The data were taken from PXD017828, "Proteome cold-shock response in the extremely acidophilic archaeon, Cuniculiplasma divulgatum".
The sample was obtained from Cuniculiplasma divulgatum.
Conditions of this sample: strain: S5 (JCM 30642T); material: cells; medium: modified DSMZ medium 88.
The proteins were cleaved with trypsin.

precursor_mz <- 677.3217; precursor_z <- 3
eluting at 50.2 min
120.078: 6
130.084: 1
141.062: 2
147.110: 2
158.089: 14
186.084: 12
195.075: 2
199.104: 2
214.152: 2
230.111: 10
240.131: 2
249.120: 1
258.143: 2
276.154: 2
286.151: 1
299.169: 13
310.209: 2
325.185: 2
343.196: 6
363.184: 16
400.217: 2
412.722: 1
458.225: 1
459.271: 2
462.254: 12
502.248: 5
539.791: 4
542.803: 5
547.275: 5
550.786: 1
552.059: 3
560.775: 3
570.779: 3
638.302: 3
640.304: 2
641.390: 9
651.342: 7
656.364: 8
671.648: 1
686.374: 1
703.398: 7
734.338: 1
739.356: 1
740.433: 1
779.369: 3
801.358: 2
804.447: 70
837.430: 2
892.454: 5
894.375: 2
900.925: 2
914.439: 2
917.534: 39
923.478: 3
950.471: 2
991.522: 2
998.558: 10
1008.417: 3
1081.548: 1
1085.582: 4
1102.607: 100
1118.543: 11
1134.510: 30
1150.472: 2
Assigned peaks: y(1) 147.110 | b(2) 230.111 | y(2)-H2O 258.143 | y(2) 276.154 | b(3)-H2O 325.185 | b(3) 343.196 | y(4) 502.248 | b(11)-NH3^2+ 640.304 | precursor-NH3^3+ 671.648 | y(6) 734.338 | b(6) 739.356 | y(7) 894.375 | y(15)^2+ 900.925 | b(8) 923.478 | y(8) 1008.417
What it could be:
1. TQIMHQLAVNC(+57.02)TMPEEK, probability 90%
Chemical formula: C84H140N24O28S3
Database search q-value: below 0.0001
Protein: DNA repair and recombination protein RadA (radA, A0A1N5SRZ5)
Residues: 130-146
Taxon: Cuniculiplasma divulgatum
Residues the ladder does not order: T1-Q2, M4-Q6, L7-A8, T12-M13, P14-E15